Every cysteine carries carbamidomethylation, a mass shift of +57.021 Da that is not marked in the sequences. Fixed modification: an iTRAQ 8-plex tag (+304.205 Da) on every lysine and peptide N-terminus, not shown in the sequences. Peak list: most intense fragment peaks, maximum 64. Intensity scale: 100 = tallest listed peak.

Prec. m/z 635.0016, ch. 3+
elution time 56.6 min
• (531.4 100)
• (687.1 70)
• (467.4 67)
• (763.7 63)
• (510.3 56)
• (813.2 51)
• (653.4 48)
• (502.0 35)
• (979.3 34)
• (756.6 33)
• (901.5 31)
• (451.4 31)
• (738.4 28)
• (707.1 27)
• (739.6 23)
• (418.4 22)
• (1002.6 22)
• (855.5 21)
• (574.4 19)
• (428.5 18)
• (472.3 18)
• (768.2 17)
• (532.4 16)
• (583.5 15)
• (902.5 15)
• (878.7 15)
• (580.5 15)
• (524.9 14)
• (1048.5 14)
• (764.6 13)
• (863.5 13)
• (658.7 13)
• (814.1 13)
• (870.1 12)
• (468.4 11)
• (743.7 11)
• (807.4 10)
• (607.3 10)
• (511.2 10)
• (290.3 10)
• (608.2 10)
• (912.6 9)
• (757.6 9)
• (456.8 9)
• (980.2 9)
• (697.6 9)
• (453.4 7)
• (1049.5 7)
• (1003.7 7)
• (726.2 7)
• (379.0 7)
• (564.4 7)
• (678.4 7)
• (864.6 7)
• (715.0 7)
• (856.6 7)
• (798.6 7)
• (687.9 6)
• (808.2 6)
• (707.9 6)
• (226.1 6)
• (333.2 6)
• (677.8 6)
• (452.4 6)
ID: LLPQVM(+15.99)YLDGYDR
Estimated confidence: high, 99%
Modified residues: oxidation on M6 | Elemental formula: C79[13C]7H135N20[15N]O25S | Calculated mass: 1901.9864 Da | Error: -1.8 ppm | Share of listed intensity explained: 55% | Neutral mass: 1901.983 Da
Matched peaks:
531.4,b2
687.1,y11²⁺
510.3,y4
502.0,b6²⁺
756.6,b4
901.5,y7
451.4,y7²⁺
738.4,y6
418.4,b1
1002.6,b6
855.5,b5
574.4,y9²⁺ or b7-H2O²⁺
428.5,b5²⁺
532.4,b2 13C
583.5,b7²⁺
902.5,y7 13C
524.9,y8²⁺
1048.5,y8
743.7,y12²⁺
807.4,b11²⁺
607.3,y5-H2O
511.2,y4 13C
290.3,y2
757.6,b4 13C
697.6,b9²⁺
453.4,y3
1049.5,y8 13C
1003.7,b6 13C
726.2,b10²⁺
856.6,b5 13C
798.6,b11-H2O²⁺
677.8,y11-H2O²⁺

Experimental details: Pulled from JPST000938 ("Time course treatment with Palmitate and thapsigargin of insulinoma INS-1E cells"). The biological source of the sample is Rattus rattus. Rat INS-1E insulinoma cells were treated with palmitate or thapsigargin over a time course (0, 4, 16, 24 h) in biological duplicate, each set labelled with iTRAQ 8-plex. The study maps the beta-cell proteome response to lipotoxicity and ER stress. The proteins had been digested by trypsin. The measurements used LTQ Orbitrap Velos as the mass spectrometer and CID for fragmentation. Low-resolution MS/MS; allow 0.5 m/z on fragment masses.